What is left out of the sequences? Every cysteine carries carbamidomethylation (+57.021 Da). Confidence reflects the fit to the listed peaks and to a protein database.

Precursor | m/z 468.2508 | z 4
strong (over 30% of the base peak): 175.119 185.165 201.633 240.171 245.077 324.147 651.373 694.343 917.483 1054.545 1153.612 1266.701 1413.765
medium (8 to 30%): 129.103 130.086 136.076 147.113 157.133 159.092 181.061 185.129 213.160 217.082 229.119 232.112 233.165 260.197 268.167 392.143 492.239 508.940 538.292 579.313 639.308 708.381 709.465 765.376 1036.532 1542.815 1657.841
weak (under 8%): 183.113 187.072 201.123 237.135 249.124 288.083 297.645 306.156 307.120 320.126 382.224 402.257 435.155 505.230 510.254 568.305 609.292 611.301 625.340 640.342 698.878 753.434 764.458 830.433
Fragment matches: 175.119: y1, 185.165: a2, 187.072: internal-GE, 201.123: internal-LD-CO, 201.633: y3²⁺, 213.160: b2, 217.082: internal-DE-CO, 229.119: internal-LD, 237.135: internal-VH, 245.077: internal-DE, 392.143: internal-DEF, 402.257: y3, 505.230: internal-LDEF, 568.305: y10-H2O²⁺, 625.340: y11-NH3²⁺, 698.878: y12-NH3²⁺, 917.483: y8, 1054.545: b9, 1153.612: y10, 1266.701: y11, 1413.765: y12, 1542.815: y13, 1657.841: y14
Possible sequences:
- VLDEFIVHTLGEDARR: 0.99
Monoisotopic mass: 1868.9745 Da | Matched intensity: 56% | Precursor neutral mass: 1868.974 Da

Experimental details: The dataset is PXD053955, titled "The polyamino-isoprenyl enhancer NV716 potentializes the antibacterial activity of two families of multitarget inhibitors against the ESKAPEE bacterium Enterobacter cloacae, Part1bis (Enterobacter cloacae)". The sample comes from Enterobacter cloacae. The sample: strain: ATCC 23355; material: cell lysate; extract: streptavidin enrichment of click-labelled proteins. Protease used: trypsin. Data were collected on Q Exactive Plus. Where isotope peaks gave a fragment's charge, it was converted to its singly charged m/z.